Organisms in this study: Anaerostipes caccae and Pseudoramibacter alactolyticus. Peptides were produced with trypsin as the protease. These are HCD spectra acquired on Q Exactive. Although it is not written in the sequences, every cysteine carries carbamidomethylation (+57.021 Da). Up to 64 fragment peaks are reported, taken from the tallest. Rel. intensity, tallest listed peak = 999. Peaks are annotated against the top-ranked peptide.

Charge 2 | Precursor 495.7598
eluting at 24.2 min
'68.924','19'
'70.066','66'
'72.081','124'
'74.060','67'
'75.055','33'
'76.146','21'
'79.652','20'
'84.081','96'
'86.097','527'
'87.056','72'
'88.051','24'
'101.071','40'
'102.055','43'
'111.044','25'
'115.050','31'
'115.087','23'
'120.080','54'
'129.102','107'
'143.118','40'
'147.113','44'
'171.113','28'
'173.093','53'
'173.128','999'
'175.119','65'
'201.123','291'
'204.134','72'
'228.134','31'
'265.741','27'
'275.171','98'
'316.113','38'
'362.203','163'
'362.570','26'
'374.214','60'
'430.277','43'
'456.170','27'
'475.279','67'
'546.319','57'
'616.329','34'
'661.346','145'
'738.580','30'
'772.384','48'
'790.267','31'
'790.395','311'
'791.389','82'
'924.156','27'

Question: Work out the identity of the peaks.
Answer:
imm(K-17): 84.081
imm(L/I): 86.097
imm(E): 102.055
y(1)-18: 129.102
y(1): 147.113
a(2): 173.128
b(2): 201.123
y(2): 204.134
y(3): 275.171
int EDA: 316.113
y(4): 362.203
y(5): 475.279
y(6): 546.319
y(7): 661.346
y(8)-18: 772.384
y(8): 790.395

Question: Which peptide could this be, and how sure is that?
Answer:
  SLEDALSAGK (99%)